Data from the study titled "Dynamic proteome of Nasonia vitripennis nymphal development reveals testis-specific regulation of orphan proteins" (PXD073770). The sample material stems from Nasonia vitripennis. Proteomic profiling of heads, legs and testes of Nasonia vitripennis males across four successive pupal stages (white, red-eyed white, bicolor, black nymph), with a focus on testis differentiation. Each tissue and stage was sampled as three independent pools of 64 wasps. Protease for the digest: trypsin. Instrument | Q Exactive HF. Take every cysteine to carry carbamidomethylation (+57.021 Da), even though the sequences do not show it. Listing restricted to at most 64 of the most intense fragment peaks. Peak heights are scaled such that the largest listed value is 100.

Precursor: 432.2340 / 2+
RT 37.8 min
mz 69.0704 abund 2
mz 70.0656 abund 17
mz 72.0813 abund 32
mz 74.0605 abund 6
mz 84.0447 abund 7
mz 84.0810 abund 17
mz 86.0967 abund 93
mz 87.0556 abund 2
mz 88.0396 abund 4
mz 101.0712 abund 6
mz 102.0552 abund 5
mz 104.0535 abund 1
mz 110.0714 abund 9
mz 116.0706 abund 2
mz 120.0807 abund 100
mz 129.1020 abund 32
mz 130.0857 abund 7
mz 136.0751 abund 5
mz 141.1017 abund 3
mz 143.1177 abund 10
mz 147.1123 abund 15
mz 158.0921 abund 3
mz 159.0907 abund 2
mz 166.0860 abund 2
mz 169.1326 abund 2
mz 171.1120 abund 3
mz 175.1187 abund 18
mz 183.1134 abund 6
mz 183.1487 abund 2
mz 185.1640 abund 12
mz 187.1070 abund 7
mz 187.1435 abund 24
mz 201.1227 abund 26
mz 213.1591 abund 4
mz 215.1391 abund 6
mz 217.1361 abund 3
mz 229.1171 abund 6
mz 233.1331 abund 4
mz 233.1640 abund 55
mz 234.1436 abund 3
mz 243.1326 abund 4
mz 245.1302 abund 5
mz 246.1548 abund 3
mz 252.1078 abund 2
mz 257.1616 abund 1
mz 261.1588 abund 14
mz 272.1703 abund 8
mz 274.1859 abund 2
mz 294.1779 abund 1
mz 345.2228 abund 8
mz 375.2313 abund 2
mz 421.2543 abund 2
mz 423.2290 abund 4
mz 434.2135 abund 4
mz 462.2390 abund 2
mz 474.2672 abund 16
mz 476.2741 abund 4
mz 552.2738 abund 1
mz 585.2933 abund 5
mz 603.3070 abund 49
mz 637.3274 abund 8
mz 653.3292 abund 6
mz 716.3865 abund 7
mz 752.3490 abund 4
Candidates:
1. FLEEAVR (0.50)
2. FIEEAVR (0.50)
Mass alone cannot separate the I and L versions.
Ion assignments (first sequence):
  72.0813 V immonium
  84.0447 E-H2O immonium
  86.0967 L/I immonium
  102.0552 E immonium
  120.0807 F immonium
  143.1177 internal AV-CO
  158.0921 y1-NH3+
  171.1120 internal AV
  175.1187 y1+
  215.1391 internal LE-CO
  233.1640 a2+
  243.1326 internal LE
  257.1616 y2-NH3+
  261.1588 b2+
  274.1859 y2+
  345.2228 y3+
  423.2290 precursor-H2O++
  474.2672 y4+
  585.2933 y5-H2O+
  603.3070 y5+
  716.3865 y6+